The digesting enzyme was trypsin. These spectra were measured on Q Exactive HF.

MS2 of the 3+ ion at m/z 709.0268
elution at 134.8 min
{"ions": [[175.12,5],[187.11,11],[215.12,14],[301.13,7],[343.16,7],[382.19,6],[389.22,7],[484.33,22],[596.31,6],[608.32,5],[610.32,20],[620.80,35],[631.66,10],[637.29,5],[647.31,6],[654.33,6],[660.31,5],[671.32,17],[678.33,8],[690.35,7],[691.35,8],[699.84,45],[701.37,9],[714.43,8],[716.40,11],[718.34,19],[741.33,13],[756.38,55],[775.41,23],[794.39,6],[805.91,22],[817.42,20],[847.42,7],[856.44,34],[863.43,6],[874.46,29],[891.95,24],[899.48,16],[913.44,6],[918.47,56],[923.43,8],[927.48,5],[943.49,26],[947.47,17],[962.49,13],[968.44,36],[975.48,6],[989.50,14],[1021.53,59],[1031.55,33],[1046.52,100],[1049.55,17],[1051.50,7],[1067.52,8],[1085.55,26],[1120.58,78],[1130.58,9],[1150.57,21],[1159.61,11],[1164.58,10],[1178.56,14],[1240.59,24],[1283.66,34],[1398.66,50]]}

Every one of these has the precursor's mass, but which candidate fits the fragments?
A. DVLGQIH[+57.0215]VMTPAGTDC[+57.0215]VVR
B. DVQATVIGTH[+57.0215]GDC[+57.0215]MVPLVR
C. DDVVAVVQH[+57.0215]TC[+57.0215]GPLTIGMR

It's B: DVQATVIGTH[+57.0215]GDC[+57.0215]MVPLVR.

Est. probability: 90%
Fragment ions: 1046.52: y9; 756.38: y13++; 1398.66: y12; 699.84: y12++; 620.80: y10++; 856.44: y15++; 874.46: y7; 1240.59: y10; 891.95: y16++; 484.33: y4; 805.91: y14++; 671.32: y11++; 947.47: y17-NH3++; 989.50: y8; 187.11: a2; 714.43: y6; 847.42: y15-H2O++; 343.16: b3; 596.31: b6-H2O; 175.12: y1